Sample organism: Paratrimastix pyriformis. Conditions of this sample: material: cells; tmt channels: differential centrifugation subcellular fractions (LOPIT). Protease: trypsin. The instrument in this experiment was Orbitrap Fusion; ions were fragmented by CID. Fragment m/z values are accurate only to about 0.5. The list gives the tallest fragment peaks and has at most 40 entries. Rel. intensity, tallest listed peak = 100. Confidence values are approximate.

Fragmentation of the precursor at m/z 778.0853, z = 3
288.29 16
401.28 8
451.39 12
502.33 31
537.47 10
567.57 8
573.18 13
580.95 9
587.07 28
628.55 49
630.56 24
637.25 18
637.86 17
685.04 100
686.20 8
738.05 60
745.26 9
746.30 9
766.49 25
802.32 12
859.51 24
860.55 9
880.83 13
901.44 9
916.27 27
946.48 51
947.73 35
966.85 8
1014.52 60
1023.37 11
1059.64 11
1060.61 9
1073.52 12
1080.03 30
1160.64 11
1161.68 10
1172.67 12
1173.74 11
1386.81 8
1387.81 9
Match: [+229.1629]-MIVDNVGDVTISNDGATILR
Certainty: 0.99
Close rivals: none found
Modifications: a TMT 6/10/11-plex tag on the N-terminus; Molecular formula: C96[13C]4H171N26[15N]O34S; Calculated mass: 2331.2307 Da; Taxon: Paratrimastix pyriformis; Precursor neutral mass: 2331.234 Da; Residues the ladder does not order: M1-N5, G7-D8, D14-A16
Peak annotations: 288.29 y2, 401.28 y3, 451.39 b6++, 502.33 y4, 537.47 b8++, 573.18 y5 or b3, 580.95 y11++, 587.07 b9++, 628.55 b10-H2O++, 630.56 y12++ or y6, 637.25 b10++, 685.04 b11-H2O++, 745.26 y7, 802.32 b5, 859.51 y8, 860.55 y8 iso1, 880.83 y17++ or b15++, 901.44 b6, 916.27 b16++, 946.48 y9, 966.85 b17++, 1023.37 b18++, 1059.64 y10, 1060.61 y10 iso1, 1073.52 b8, 1080.03 b19++, 1160.64 y11, 1161.68 y11 iso1, 1172.67 b9, 1173.74 b9 iso1, 1386.81 b11